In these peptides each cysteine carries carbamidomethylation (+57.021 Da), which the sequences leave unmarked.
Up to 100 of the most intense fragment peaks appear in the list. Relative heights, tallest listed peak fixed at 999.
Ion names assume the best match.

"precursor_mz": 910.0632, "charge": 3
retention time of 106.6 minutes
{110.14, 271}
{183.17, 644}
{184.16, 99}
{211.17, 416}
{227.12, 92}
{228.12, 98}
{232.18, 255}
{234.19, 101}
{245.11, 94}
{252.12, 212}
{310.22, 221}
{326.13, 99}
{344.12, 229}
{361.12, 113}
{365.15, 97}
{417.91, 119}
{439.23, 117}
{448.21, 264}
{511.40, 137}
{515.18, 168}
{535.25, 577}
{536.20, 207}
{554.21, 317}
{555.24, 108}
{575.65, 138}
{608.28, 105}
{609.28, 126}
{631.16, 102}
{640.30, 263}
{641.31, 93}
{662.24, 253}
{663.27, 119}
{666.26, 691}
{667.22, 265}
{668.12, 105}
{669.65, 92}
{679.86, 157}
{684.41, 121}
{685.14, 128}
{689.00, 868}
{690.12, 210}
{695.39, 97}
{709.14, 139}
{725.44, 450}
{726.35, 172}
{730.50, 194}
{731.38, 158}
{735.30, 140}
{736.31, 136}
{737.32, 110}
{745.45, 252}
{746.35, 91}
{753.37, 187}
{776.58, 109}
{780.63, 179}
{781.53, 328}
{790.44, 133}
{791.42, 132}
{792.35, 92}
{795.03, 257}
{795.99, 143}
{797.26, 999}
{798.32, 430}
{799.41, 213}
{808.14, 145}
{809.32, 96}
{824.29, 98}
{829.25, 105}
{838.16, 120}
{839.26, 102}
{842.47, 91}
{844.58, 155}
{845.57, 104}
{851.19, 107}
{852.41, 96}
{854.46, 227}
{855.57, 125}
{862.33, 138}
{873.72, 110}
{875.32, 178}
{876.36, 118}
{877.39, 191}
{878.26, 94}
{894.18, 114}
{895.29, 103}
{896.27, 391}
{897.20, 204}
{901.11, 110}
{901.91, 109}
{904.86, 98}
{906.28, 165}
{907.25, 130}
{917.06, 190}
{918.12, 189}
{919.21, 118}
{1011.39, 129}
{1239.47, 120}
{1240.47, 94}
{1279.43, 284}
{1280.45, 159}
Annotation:
y2	232.18
y3	361.12
y4	448.21
y5	535.25
y6	666.26
y7	797.26
y8	896.27
y9	1011.39
y11	1239.47
y13 2+	725.44
y15 2+	854.46
b5	515.18
b6	662.24
b8	906.28
b9 2+	511.40
b10 2+	575.65
b11	1279.43
b11 2+	640.30
b12 2+	689.00
b13 2+	745.45
b14 2+	795.03
b16 2+	917.06
y3-NH3	344.12
y5 isotope	536.20
b6 isotope	663.27
y6 isotope	667.22
y7 isotope	798.32
y8 isotope	897.20
y11 isotope	1240.47
b11 isotope	1280.45
Rank 1: RGTSLM(ox)EDDEEPIVEDVMMSSEGR
Certainty: 99%
Close rivals: -
Calculated mass: 2727.1674 Da; Precursor error: +0.1 ppm; Explained intensity: 46%; Bonds covered: 17 of 23; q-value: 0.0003; Source protein: Cohesin subunit SA-2 (Stag2, O35638); Residues: 1158-1181; Protein's organism: Mus musculus; Order taken from the database: R1-L5, E7-D8, G23-R24

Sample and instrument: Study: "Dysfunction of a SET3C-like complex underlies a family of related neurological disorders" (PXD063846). The sample derives from Mus musculus. Recorded for this sample: material: cells; treatment: bait: wild-type EGFP-ANKRD11. Cleavage enzyme: trypsin. MS/MS fragmentation: HCD. Fragment tolerance: 0.5 m/z.